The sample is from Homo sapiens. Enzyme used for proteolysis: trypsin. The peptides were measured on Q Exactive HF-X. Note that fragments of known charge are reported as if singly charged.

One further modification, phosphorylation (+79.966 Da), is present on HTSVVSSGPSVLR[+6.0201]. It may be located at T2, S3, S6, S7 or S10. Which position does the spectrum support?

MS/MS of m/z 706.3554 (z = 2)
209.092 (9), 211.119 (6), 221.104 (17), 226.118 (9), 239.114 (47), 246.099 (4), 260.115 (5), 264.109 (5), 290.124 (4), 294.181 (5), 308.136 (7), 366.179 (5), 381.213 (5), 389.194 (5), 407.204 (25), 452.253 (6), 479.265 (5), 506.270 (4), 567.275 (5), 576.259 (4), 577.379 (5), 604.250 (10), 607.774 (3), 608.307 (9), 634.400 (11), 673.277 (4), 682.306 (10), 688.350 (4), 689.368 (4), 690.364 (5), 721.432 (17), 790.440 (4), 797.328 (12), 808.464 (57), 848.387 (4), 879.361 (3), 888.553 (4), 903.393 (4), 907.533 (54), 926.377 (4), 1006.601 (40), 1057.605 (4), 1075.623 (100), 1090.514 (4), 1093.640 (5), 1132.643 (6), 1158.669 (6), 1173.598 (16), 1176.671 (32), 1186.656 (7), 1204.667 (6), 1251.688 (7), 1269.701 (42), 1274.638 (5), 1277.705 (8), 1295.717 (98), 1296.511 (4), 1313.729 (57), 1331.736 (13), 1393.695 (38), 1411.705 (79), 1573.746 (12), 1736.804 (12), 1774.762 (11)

The signal assigned to b2 at 239.114 and y11 at 1173.598 is compatible with S3 and not with T2. S3, not S6, is consistent with y8 at 808.464, y9 at 907.533 and y10 at 1006.601. The evidence from y8 at 808.464, y9 at 907.533 and y10 at 1006.601 fits S3 and not S7. Modified at S3: HTS[+79.9663]VVSSGPSVLR[+6.0201].

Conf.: 0.99
Ion assignments: 211.119 (a2); 221.104 (b2-H2O); 239.114 (b2); 308.136 (b3-H3PO4); 407.204 (b4-H3PO4); 506.270 (b5-H3PO4); 576.259 (a5); 577.379 (y5); 604.250 (b5); 634.400 (y6); 673.277 (b6-H2O); 721.432 (y7); 808.464 (y8); 907.533 (y9); 1006.601 (y10); 1075.623 (y11-H3PO4); 1173.598 (y11); 1176.671 (y12-H3PO4); 1274.638 (y12); 1411.705 (parent)